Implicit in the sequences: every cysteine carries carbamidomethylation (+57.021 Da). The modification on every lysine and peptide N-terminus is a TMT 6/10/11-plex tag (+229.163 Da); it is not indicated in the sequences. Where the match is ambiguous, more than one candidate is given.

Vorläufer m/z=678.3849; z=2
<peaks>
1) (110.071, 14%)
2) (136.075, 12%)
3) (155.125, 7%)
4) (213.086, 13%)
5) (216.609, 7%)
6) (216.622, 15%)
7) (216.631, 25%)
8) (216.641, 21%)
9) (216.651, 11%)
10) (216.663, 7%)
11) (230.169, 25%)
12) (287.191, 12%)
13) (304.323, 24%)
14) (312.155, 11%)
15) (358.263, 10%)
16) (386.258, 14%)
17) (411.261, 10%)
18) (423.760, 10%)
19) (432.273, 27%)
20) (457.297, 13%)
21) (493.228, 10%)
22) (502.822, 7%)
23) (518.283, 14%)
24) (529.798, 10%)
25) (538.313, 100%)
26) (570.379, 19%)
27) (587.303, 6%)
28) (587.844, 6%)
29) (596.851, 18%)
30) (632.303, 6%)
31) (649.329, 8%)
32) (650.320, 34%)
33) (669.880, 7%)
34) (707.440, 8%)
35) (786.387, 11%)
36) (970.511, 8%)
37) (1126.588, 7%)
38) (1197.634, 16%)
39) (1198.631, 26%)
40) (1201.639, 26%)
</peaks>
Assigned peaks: 110.07 = immonium H, 136.08 = immonium Y, 213.09 = int(PD), 230.17 = intact tag, 287.19 = b1, 312.16 = int(PDV), 358.26 = a2, 386.26 = b2, 423.76 = b6-NH3^2, 432.27 = b6^2, 457.30 = b3, 493.23 = y4, 529.80 = b8-NH3^2, 538.31 = b8^2, 570.38 = b4, 587.84 = b9^2, 632.30 = y5-NH3, 649.33 = y5, 707.44 = b5, 786.39 = y6, 970.51 = y8
Top candidate: GVALHRPDVY (99%)
Mods: only the fixed ones | Calculated monoisotopic mass: 1354.7560 Da | Matched intensity: 54% | Bond coverage: 8 of 9 | Neutral mass: 1354.755 Da | Termini: one end was not made by the enzyme | Residues the ladder does not order: P7-D8

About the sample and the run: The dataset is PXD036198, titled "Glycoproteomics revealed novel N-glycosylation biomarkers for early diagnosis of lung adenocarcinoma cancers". Source species: Homo sapiens. Experimental condition: material: blood plasma; extract: HILIC-enriched N-glycopeptides, deglycosylated with PNGase F; mixed groups: stage I lung adenocarcinoma and healthy controls. Proteins were digested with trypsin. Fragmentation was carried out by HCD, with Q Exactive HF as the instrument.